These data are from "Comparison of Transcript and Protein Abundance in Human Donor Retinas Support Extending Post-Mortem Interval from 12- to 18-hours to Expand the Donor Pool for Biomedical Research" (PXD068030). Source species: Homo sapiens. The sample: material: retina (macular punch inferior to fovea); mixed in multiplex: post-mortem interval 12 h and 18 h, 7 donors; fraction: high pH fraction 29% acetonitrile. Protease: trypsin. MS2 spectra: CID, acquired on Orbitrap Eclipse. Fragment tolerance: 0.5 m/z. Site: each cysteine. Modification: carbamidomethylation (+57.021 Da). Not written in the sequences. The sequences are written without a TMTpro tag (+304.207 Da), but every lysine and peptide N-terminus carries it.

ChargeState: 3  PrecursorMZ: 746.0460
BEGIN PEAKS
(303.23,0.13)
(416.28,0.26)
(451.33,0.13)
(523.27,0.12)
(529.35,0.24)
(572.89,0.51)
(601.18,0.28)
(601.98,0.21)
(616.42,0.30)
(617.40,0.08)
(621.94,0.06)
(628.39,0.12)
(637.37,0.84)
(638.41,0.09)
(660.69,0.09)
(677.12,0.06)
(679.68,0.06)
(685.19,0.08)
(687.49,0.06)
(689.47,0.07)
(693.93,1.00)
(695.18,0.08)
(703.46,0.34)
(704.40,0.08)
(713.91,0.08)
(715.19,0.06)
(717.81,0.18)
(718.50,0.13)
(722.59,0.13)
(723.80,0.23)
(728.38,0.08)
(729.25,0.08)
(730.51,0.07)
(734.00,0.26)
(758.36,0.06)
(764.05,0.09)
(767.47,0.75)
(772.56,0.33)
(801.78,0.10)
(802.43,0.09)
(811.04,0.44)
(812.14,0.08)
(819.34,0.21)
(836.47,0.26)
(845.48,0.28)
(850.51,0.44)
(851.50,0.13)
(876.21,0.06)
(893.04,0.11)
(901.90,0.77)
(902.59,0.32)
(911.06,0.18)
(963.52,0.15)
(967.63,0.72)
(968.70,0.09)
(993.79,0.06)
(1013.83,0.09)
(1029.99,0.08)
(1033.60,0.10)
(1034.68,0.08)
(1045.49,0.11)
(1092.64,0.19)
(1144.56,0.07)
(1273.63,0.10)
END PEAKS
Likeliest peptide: YCSSDQVEIFSSLLQR (confidence 99%)
Elemental formula: C91[13C]7H155N23[15N]2O32S
Precursor mass error: -0.2 ppm
Explained intensity: 67%
Backbone bonds with an ion: 11 of 15
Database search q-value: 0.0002
Observed mass: 2235.116 Da
Interpreted peaks: 303.23 (y2), 416.28 (y3), 529.35 (y4), 616.42 (y5), 703.46 (y6), 850.51 (y7), 963.52 (y8), 1092.64 (y9), 660.69 (y11++), 717.81 (y12++), 802.43 (b4), 1045.49 (b6), 523.27 (b6++), 1144.56 (b7), 572.89 (b7++), 1273.63 (b8), 637.37 (b8++), 693.93 (b9++), 767.47 (b10++), 811.04 (b11++), 911.06 (b13++), 967.63 (b14++), 758.36 (b10-H2O++), 845.48 (b12-H2O++), 901.90 (b13-H2O++), 687.49 (a3), 628.39 (b2 or b8-H2O++), 617.40 (y5 M+1), 704.40 (y6 M+1), 851.50 (y7 M+1)